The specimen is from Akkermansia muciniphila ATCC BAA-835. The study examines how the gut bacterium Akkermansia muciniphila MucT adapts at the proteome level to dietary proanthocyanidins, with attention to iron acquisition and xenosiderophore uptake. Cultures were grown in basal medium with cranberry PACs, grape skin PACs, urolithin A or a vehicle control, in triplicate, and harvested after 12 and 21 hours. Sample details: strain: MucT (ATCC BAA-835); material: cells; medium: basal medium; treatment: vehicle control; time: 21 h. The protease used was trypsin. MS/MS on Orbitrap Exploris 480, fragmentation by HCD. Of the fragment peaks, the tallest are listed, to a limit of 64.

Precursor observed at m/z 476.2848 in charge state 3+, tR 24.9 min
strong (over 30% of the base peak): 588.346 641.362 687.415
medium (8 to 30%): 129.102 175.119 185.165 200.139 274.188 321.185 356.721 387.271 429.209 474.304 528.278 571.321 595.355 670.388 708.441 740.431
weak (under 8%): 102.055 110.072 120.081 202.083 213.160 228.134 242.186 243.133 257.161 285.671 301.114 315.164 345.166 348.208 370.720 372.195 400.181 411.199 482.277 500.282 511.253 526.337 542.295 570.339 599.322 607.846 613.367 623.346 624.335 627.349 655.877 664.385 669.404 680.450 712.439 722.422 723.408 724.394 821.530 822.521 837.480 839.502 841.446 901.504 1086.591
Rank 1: VLKGQDVVNSIVR [99%]
Elemental formula: C62H111N19O19; Calculated mass: 1425.8304 Da; Intensity explained: 69%; Cleavages seen: 11 of 12; Protein match: Peptidyl-prolyl cis-trans isomerase (Amuc_0949, B2UQP6); Measured neutral mass: 1425.833 Da
Assigned peaks: 175.119: y1, 185.165: a2, 202.083: int. NS, 213.160: b2, 242.186: int. LK, 257.161: y2-NH3, 274.188: y2, 285.671: y5-H2O 2+, 301.114: int. GQD, 315.164: int. NSI, 321.185: b6 2+, 370.720: b7 2+, 387.271: y3, 400.181: int. GQDV, 429.209: int. KGQD, 474.304: y4, 526.337: b5, 570.339: y5-H2O, 571.321: y5-NH3, 588.346: y5, 607.846: y11 2+, 613.367: a6, 623.346: b6-H2O, 624.335: b6-NH3, 641.362: b6, 655.877: y12-NH3 2+, 664.385: y12 2+, 669.404: y6-H2O, 670.388: y6-NH3, 687.415: y6, 712.439: a7, 722.422: b7-H2O, 723.408: b7-NH3, 740.431: b7, 839.502: b8, 901.504: y8, 1086.591: y10